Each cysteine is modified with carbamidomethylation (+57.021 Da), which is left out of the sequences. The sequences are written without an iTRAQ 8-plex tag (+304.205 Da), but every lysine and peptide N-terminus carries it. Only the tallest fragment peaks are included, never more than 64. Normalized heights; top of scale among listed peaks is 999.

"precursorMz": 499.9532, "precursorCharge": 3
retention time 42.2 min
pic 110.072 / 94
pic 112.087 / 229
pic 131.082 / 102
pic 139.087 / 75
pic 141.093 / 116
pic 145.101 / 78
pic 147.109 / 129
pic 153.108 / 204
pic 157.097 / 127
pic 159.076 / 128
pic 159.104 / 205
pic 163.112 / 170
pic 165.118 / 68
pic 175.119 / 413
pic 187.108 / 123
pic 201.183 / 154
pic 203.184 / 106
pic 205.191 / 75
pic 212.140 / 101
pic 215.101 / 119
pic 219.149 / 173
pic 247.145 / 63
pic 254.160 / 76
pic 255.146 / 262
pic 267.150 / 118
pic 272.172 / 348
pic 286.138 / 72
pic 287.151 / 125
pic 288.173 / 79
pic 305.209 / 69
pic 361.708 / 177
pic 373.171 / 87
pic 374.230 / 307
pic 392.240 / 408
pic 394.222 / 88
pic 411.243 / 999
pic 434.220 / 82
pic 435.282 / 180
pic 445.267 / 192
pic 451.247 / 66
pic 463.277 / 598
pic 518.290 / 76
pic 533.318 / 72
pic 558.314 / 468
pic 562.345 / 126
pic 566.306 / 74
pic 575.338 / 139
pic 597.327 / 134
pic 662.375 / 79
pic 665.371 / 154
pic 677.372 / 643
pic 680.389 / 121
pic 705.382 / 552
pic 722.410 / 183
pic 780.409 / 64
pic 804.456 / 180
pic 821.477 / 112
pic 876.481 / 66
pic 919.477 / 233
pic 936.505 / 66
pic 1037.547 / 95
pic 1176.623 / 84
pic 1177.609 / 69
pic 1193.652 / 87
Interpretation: SAVDVFFRPR
Reliability: confident, 99%
Elemental formula: C62[13C]7H108N19[15N]O17
Mass error: -1.9 ppm
Matched intensity: 67%
Backbone bonds with an ion: 8 of 9
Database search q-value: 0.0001
Assignments:
112.087  imm R-NH3
175.119  y1
187.108  internal VD-CO
215.101  internal VD
219.149  internal VF-CO
247.145  internal VF
254.160  y2-H2O
255.146  y2-NH3
272.172  y2
286.138  internal AVD
288.173  y4^2
305.209  intact tag
361.708  y5^2
392.240  b1
411.243  y6^2
435.282  a2
445.267  b2-H2O
451.247  internal FFR
463.277  b2
518.290  y8^2
558.314  y4-NH3
562.345  b3
575.338  y4
662.375  b9^2
677.372  b4
705.382  y5-NH3
722.410  y5
804.456  y6-NH3
821.477  y6
919.477  y7-NH3
936.505  y7

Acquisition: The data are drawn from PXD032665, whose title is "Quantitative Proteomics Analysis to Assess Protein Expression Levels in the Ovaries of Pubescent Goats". The sample was prepared from Capra hircus. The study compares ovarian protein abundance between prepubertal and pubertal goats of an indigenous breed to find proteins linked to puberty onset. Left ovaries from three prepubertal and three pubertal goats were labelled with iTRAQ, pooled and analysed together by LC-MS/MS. Conditions of this sample: strain: Anhui white goat; material: ovary; itraq mix: prepubertal and pubertal ovaries. Enzyme: trypsin. Analysis was carried out on Q Exactive HF.